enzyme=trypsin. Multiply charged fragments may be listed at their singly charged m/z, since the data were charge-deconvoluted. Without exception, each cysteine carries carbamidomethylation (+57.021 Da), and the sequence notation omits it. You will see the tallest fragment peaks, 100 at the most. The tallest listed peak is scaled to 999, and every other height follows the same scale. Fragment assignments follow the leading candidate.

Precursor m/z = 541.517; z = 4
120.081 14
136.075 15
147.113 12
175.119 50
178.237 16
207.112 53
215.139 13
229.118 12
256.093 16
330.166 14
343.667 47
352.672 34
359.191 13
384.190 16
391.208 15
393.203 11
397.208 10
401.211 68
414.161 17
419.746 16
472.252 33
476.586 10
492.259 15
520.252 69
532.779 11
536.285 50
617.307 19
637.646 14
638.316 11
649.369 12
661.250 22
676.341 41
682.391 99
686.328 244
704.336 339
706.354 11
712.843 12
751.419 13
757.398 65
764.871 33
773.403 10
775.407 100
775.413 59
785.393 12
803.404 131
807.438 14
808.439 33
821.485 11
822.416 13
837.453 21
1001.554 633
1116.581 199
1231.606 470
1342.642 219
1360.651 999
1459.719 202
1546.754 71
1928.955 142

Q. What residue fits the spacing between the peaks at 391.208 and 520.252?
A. A difference of 129.044 is observed; it matches glutamate (E), residue mass 129.043.

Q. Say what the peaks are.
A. imm. F 120.081, imm. Y 136.075, y1 175.119, a2 207.112, internal-VE 229.118, b6-H2O++ 343.667, b6++ 352.672, y3-NH3 384.190, b3 391.208, b7-H2O++ 393.203, y3 401.211, y7++ 419.746, y4 472.252, a4 492.259, b4 520.252, b5 617.307, a6 676.341, y6 682.391, b6-H2O 686.328, b6 704.336, y13-H2O++ 764.871, a7 775.413, b7-H2O 785.393, b7 803.404, y8 1001.554, y9 1116.581, y10 1231.606, y11-H2O 1342.642, y11 1360.651, y12 1459.719, y13 1546.754, y16 1928.955

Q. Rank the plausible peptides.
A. SFREPSVEDDYRPIAPER (0.99)

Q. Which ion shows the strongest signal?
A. The annotation at m/z 1360.651 is y11, which stands for the last 11 residues (EDDYRPIAPER), charge 1+.

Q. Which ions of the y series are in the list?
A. y1, y3, y4, y6, y7, y8, y9, y10, y11, y12, y13 and y16.

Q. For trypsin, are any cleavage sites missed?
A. 1 missed, following R3.